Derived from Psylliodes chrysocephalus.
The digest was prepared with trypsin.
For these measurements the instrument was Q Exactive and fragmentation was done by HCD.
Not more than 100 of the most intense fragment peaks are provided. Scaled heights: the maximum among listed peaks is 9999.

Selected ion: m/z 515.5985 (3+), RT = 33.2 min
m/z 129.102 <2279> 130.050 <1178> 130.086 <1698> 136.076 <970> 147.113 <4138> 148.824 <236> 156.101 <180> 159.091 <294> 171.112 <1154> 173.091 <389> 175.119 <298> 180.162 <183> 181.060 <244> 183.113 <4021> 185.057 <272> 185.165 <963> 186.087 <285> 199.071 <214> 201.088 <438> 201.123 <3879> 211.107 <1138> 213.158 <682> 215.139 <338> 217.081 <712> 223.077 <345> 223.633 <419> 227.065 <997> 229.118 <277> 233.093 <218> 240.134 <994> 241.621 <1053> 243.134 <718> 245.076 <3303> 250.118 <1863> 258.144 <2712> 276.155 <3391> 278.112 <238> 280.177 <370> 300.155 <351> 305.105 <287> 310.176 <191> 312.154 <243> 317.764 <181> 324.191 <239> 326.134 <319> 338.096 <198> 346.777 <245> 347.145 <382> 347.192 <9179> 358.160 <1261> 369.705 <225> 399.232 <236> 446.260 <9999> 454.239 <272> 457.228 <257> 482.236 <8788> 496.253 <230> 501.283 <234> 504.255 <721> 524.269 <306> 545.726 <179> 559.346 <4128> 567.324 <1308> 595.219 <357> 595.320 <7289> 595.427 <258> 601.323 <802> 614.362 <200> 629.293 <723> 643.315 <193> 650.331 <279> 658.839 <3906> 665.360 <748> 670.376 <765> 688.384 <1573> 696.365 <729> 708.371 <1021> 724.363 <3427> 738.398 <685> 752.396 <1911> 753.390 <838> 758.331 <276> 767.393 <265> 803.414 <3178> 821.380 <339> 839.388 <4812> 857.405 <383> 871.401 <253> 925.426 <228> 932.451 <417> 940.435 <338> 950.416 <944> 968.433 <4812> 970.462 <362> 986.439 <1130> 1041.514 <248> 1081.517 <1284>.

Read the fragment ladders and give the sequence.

A neutral mass of 1543.774 Da follows from the precursor at m/z 515.5985 with charge 3+.

y-ion ladder, read starting at the C-terminus, from H2O plus a proton (19.018):
y1 147.113: +128.095 = K
y2 276.155: +129.042 = E
y3 347.192: +71.037 = A
y4 446.260: +99.068 = V
y5 559.346: +113.086 = L/I
y6 688.384: +129.038 = E
y7 803.414: +115.030 = D
y8 932.451: +129.037 = E
The last y ion falls 612.33 short of MH+, which corresponds to unidentified residues

The b series is read from the N-terminus and starts from a proton (1.007):
b2 229.118: +228.111 = a gap that may be D + L/I, or E + V, or M + P (this step gives no order)
b? 857.405: +628.287 = unidentified residues
b? 986.439: +129.034 = E

Given the precursor mass, the b ion at 229.118 and the y ion at 932.451 break bonds that are 384.22 apart: unidentified residues

That gives {228.111}{384.22}EDELVAEK; these steps do not settle the rest. Read L as L or I.

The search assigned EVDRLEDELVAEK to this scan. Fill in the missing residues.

The gap of 228.111 is EV, calculated 228.111.
The gap of 384.22 is DRL, calculated 384.212.
Peptide mass: 1543.773 Da (calculated).

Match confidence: very high, 99%
Fragment annotation: 129.10 = y1-18, 130.09 = y1-17, 147.11 = y1, 171.11 = internal VA, 173.09 = internal AE-28, 185.17 = internal LV-28, 201.09 = internal AE, 201.12 = a2, 211.11 = b2-18, 213.16 = internal LV, 215.14 = internal LE-28, 217.08 = internal ED-28, 223.63 = y4(2+), 227.07 = internal ED-18, 229.12 = b2, 241.62 = b4-18(2+), 243.13 = internal LE, 245.08 = internal ED, 258.14 = y2-18, 276.16 = y2, 280.18 = y5(2+), 300.16 = internal VAE, 326.13 = b3-18, 347.19 = y3, 358.16 = internal LED, 399.23 = internal RLE, 446.26 = y4, 457.23 = internal DELV, 482.24 = b4-18, 559.35 = y5, 595.32 = b5-18, 601.32 = y10(2+), 650.33 = y11-17(2+), 658.84 = y11(2+), 670.38 = y6-18, 688.38 = y6, 708.37 = y12(2+), 724.36 = b6-18, 803.41 = y7, 839.39 = b7-18, 857.41 = b7, 932.45 = y8, 968.43 = b8-18, 986.44 = b8, 1081.52 = b9-18